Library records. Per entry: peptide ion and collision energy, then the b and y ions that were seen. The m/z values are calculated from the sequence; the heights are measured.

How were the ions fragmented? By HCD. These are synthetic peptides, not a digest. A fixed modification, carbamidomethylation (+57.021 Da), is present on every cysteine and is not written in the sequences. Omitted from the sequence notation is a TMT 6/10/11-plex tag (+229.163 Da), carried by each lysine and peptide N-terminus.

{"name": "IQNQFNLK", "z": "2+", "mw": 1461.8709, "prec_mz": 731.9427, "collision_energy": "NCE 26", "mz": [343.254,376.276,471.313,489.360,560.819,585.356,603.403,713.414,750.471,860.483,878.530,974.526,992.573,1087.610,1120.631], "intensity": [100,68,53,32,4,28,35,41,45,29,24,30,43,39,82], "assignment": ["b1","y1","b2","y2","y7^2","b3","y3","b4","y4","b5","y5","b6","y6","b7","y7"]}

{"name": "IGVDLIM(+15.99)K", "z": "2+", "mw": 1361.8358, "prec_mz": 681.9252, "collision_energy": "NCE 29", "mz": [343.254,376.276,400.276,499.344,523.311,614.371,636.395,727.455,749.479,840.539,864.506,963.575,987.575,1020.596], "intensity": [58,25,13,27,19,100,33,22,57,29,22,4,11,49], "assignment": ["b1","y1","b2","b3","y2","b4","y3","b5","y4","b6","y5","y6","b7","y7"]}

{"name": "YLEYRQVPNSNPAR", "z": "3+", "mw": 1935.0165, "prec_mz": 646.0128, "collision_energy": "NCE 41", "mz": [175.119,229.130,246.156,343.209,378.193,393.234,457.252,477.766,506.318,541.795,544.284,591.329,635.360,639.856,651.339,658.327,696.877,740.393,755.379,772.402,797.415,798.424,845.941,854.448,881.460,954.525,982.506,1593.822], "intensity": [85,11,3,24,3,43,8,17,34,15,11,18,76,2,21,13,14,11,100,7,32,28,2,17,8,8,19,2], "assignment": ["y1","y4^2","y2","y3","y7^2","b1","y4","b5^2","b2","b6^2","y5","b7^2","b3","b8^2","y11^2","y6","b9^2","b10^2","y7","y13^2","b11^2","b4","b12^2","y8","b13^2","b5","y9","b11"]}

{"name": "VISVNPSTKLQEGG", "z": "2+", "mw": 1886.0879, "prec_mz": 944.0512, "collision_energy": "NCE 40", "mz": [133.061,329.239,442.323,529.355,628.423,692.932,742.466,749.474,813.503,839.519,860.504,926.551,961.552,1027.599,1048.584,1145.636,1259.679,1358.748,1445.780,1558.864], "intensity": [2,100,52,64,20,9,31,5,3,1,8,4,5,3,2,18,5,2,3,2], "assignment": ["y2","b1","b2","b3","b4","b9^2","b5","b10^2","b11^2","b6","y6","b7","y7","b8","y8","y9","y10","y11","y12","y13"]}

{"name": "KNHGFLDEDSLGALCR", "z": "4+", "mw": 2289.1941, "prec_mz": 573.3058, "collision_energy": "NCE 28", "mz": [175.119,224.620,260.139,288.650,299.189,335.150,345.192,348.211,385.906,419.769,424.248,448.234,467.263,505.605,519.271,521.814,534.616,572.310,576.292,578.356,591.318,635.869,689.376,700.390,757.904,776.408,801.420,857.962,886.473,891.435], "intensity": [3,2,2,2,1,7,5,3,2,3,11,14,7,27,15,10,30,1,100,5,3,15,7,7,18,3,31,1,2,1], "assignment": ["y1","y3^2","y4^2","y5^2","b4^3","y2","y6^2","b5^3","b6^3","b3^2","b7^3","y3","b8^3","b9^3","y4","b5^2","b10^3","b11^3","y5","b6^2","b12^3","b7^2","y6","b8^2","b9^2","y7","b10^2","b11^2","b12^2","y8"]}